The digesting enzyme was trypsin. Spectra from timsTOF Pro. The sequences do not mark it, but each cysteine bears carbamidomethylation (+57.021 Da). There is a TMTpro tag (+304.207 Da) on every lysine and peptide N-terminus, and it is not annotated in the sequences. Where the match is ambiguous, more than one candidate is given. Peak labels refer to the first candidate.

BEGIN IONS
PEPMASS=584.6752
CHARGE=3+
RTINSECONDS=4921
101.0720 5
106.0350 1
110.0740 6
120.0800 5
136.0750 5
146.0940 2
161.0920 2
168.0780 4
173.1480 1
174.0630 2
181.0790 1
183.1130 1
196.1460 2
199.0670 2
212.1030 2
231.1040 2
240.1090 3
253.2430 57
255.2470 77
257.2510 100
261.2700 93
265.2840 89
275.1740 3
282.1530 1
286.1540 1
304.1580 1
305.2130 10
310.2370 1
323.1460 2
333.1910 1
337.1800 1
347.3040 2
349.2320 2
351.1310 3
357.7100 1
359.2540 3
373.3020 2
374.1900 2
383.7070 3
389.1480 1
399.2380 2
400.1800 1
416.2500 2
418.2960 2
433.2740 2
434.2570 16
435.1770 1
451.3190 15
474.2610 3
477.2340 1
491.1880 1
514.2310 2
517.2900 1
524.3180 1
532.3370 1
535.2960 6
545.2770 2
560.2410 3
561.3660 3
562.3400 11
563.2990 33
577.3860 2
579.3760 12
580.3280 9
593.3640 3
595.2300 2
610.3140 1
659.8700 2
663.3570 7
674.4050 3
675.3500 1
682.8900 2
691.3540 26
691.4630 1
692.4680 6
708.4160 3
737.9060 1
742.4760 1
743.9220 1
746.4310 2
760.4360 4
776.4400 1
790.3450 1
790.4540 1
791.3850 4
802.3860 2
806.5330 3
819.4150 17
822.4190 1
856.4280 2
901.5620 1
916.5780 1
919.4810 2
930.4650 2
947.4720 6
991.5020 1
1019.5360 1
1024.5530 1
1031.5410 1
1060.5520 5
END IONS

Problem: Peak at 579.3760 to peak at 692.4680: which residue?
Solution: Delta = 113.0920; match: leucine or isoleucine (L/I) (residue mass 113.0841).

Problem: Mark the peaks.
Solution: 563.2990: b(2)+, 691.3540: b(3)+, 819.4150: b(4)+, 434.2570: b(1)+, 451.3190: y(1)+, 579.3760: y(2)+, 305.2130: intact tag, 663.3570: a(3)+, 947.4720: b(5)+, 535.2960: a(2)+, 692.4680: y(3)+, 1060.5520: b(6)+, 101.0720: imm. Q, 561.3660: y(2)-H2O+, 802.3860: b(4)-NH3+, 919.4810: a(5)+, 916.5780: y(5)-NH3+

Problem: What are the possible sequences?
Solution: EEQQQLLQK (99%)

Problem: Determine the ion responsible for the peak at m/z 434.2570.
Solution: m/z 434.2570 corresponds to b(1)+, i.e. the first residue (E), charge 1+.

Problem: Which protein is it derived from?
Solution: General transcription and DNA repair factor IIH helicase/translocase subunit XPB (I79_011220, G3HKJ3), residues 1142 to 1150; it is shared, with other genes numbering 1.